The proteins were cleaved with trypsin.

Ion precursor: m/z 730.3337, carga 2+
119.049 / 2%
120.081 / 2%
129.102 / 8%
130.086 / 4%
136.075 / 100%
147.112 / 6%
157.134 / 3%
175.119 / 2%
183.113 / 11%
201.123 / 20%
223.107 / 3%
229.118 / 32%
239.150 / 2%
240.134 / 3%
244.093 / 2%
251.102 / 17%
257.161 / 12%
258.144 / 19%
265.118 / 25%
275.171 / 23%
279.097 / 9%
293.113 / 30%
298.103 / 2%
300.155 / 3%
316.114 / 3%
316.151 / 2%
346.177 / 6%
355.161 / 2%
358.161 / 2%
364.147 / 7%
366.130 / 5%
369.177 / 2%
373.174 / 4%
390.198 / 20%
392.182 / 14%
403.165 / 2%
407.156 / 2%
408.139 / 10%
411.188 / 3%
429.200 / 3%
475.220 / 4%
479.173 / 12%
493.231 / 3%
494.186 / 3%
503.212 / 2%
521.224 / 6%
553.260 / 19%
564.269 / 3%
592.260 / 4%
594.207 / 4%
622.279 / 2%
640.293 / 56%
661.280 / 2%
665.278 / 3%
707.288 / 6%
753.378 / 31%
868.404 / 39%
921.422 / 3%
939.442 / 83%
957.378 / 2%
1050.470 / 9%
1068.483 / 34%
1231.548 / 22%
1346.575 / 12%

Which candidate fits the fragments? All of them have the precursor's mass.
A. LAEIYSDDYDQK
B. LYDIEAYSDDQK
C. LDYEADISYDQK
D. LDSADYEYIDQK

It's C: LDYEADISYDQK. b and y ions matched to peaks: 5 for A, 8 for B, 16 for C and 9 for D.

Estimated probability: 99%
Fragment assignments: y1-H2O+ 129.102, y1-NH3+ 130.086, Imm-Y 136.075, y1+ 147.112, a2+ 201.123, SY-CO internal 223.107, b2+ 229.118, DQ internal 244.093, SY internal 251.102, y2-H2O+ 257.161, y2-NH3+ 258.144, YE-CO internal 265.118, y2+ 275.171, DY internal 279.097, YE internal 293.113, EAD-H2O internal 298.103, ADI internal 300.155, EAD internal 316.114, DIS internal 316.151, YEA internal 364.147, SYD internal 366.130, y3-NH3+ 373.174, y3+ 390.198, b3+ 392.182, YDQ internal 407.156, DYE internal 408.139, EADI internal 429.200, DYEA internal 479.173, a4+ 493.231, SYDQ internal 494.186, b4-H2O+ 503.212, b4+ 521.224, y4+ 553.260, a5+ 564.269, b5+ 592.260, y5-H2O+ 622.279, y5+ 640.293, y11-NH3++ 665.278, b6+ 707.288, y6+ 753.378, y7+ 868.404, y8+ 939.442, y9-H2O+ 1050.470, y9+ 1068.483, y10+ 1231.548, y11+ 1346.575